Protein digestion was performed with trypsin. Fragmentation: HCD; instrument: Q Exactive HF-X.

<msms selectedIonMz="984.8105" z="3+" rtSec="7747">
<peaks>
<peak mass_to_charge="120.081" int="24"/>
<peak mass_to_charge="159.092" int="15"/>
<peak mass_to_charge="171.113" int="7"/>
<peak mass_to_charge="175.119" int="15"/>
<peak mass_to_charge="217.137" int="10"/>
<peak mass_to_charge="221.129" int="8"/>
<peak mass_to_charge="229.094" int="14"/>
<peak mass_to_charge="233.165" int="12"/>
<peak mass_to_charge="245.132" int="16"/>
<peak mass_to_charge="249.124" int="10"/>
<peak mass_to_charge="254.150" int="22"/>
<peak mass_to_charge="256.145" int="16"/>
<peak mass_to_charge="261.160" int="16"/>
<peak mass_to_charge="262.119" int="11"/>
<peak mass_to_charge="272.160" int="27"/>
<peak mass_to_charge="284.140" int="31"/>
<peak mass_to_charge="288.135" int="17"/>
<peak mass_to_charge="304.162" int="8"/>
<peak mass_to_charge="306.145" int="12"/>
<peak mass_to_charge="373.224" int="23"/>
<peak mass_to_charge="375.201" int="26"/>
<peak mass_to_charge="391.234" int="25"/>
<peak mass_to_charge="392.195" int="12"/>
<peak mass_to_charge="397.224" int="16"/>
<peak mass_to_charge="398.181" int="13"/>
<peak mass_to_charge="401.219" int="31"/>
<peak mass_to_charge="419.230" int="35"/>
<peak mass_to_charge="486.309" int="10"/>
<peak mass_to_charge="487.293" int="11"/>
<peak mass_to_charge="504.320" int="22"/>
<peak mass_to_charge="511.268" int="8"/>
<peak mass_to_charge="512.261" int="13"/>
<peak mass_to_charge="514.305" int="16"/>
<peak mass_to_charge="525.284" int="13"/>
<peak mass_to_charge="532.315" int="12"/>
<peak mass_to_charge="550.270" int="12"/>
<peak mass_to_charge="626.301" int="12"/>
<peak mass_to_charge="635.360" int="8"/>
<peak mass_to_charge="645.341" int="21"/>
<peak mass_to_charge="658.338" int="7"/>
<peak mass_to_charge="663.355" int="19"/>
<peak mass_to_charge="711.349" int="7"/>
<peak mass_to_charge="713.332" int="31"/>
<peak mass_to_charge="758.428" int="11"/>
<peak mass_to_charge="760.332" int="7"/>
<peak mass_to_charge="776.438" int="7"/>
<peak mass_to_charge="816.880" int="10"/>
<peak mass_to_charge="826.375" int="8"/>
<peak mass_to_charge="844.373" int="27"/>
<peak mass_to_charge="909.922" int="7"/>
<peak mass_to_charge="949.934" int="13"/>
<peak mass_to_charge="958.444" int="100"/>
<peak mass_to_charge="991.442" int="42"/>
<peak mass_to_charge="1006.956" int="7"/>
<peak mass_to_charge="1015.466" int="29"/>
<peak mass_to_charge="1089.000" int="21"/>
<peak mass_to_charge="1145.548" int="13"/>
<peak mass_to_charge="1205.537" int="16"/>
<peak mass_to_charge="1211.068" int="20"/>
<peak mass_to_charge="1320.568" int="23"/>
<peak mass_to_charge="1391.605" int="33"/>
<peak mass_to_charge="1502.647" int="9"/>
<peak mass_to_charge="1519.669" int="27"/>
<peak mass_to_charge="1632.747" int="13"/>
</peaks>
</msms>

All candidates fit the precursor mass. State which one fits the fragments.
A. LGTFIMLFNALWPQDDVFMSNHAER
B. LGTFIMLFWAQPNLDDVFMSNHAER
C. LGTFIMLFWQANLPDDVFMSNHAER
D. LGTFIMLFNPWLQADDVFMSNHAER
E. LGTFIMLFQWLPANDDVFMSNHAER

D, LGTFIMLFNPWLQADDVFMSNHAER. A count of matched b and y ions gives 21 for A, 20 for B, 20 for C, 27 for D and 20 for E.

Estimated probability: 0.99
What each peak is: 175.119 y1, 304.162 y2, 375.201 y3, 512.261 y4, 626.301 y5, 713.332 y6, 844.373 y7, 991.442 y8, 1205.537 y10, 1320.568 y11, 1391.605 y12, 1519.669 y13, 760.332 y13^2, 1632.747 y14, 816.880 y14^2, 909.922 y15^2, 958.444 y16^2, 1015.466 y17^2, 1089.000 y18^2, 1145.548 y19^2, 1211.068 y20^2, 171.113 b2, 272.160 b3, 419.230 b4, 532.315 b5, 663.355 b6, 776.438 b7, 1502.647 y13-NH3, 949.934 y16-NH3^2, 1006.956 y17-NH3^2, 254.150 b3-H2O, 401.219 b4-H2O, 514.305 b5-H2O, 645.341 b6-H2O, 758.428 b7-H2O, 391.234 a4, 504.320 a5, 635.360 a6, 217.137 int(IM-CO), 221.129 int(TF-CO), 233.165 int(FI-CO), 245.132 int(IM), 249.124 int(TF), 256.145 int(PW-CO), 261.160 int(FI), 262.119 int(FN), 284.140 int(PW), 288.135 int(GTF-H2O), 306.145 int(GTF), 397.224 int(PWL), 398.181 int(NPW), 511.268 int(NPWL), 525.284 int(PWLQ), 711.349 int(PWLQAD), 120.081 F immonium, 159.092 W immonium